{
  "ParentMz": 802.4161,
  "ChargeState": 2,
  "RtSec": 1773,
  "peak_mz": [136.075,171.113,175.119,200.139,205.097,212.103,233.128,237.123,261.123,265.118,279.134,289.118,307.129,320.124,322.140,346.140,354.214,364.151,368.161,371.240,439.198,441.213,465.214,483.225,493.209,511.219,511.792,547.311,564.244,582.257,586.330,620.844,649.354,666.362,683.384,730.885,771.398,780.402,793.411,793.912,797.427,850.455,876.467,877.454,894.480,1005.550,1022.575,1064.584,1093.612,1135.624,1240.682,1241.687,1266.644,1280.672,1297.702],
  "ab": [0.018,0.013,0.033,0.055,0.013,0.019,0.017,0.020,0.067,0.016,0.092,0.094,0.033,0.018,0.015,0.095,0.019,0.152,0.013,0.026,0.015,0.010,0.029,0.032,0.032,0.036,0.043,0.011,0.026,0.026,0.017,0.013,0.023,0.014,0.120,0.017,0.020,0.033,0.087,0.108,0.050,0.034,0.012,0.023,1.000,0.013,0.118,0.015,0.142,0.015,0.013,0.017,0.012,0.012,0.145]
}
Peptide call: [+42.0106]-TYGFAKPNPGGTPVR
Certainty: leaning, 80%
Observed mass: 1602.818 Da
Marked peaks: 894.480 (y9), 364.151 (b3), 1297.702 (y13), 1093.612 (y11), 683.384 (y7), 1022.575 (y10), 793.912 (p-H2O++ 13C), 346.140 (b3-H2O), 289.118 (b2-H2O), 279.134 (a2), 793.411 (p-H2O++), 200.139 (internal AK), 797.427 (y8), 511.792 (y10++), 511.219 (b4), 780.402 (y8-NH3), 175.119 (y1), 307.129 (b2), 493.209 (b4-H2O), 483.225 (a4), 582.257 (b5), 371.240 (y3), 564.244 (b5-H2O), 649.354 (y13++), 877.454 (y9-NH3), 354.214 (y3-NH3), 212.103 (internal PN), 136.075 (immonium Y), 730.885 (y14++), 586.330 (y6), 1241.687 (y12 13C), 439.198 (internal YGFA), 666.362 (y7-NH3), 205.097 (internal GF), 1240.682 (y12), 620.844 (y12++), 1005.550 (y10-NH3), 368.161 (internal YGF), 876.467 (y9-H2O), 1280.672 (y13-NH3), 547.311 (y11++)

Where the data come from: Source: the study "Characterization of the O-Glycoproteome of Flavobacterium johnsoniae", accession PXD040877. Sample organism: Flavobacterium johnsoniae UW101. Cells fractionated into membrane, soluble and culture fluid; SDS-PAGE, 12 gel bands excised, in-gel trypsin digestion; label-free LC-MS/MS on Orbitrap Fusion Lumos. Sample conditions: strain: UW101; extract: SDS-PAGE gel bands, trypsin digest. The protein sample was treated with trypsin for digestion. Instrument for these spectra: Orbitrap Fusion Lumos.